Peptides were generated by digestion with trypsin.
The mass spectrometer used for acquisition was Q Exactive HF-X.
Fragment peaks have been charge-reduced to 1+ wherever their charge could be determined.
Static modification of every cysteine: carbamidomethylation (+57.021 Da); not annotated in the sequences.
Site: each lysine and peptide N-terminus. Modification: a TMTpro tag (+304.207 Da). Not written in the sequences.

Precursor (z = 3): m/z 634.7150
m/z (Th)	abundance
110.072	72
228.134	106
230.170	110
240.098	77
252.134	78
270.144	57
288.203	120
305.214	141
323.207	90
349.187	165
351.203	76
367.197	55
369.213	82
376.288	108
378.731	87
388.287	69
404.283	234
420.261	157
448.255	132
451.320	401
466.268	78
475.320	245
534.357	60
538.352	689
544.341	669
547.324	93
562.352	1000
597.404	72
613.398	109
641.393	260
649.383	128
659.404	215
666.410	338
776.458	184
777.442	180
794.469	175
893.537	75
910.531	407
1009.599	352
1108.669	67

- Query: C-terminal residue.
  The residue is lysine (K).

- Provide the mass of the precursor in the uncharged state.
  Take the m/z, subtract 1.00728, multiply what remains by 3, and you get 1901.123 Da.

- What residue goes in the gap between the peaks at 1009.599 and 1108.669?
  The interval measures 99.070 and matches valine (V), residue mass 99.068.

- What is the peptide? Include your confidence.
  VASPPPGVVQQSK
Confidence: 99%
Other possibilities: nothing close

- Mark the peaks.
  228.134 VQ internal; 252.134 PPG internal; 305.214 cleaved tag; 349.187 PPPG internal; 351.203 PPGV internal; 376.288 a_1; 404.283 b_1; 448.255 PPPGV internal; 451.320 y_1; 475.320 b_2; 534.357 a_3; 538.352 y_2; 544.341 b_3-H2O; 547.324 PPPGVV internal; 562.352 b_3; 641.393 b_4-H2O; 649.383 y_3-NH3; 659.404 b_4; 666.410 y_3; 776.458 y_4-H2O; 777.442 y_4-NH3; 794.469 y_4; 893.537 y_5; 910.531 b_7; 1009.599 b_8; 1108.669 b_9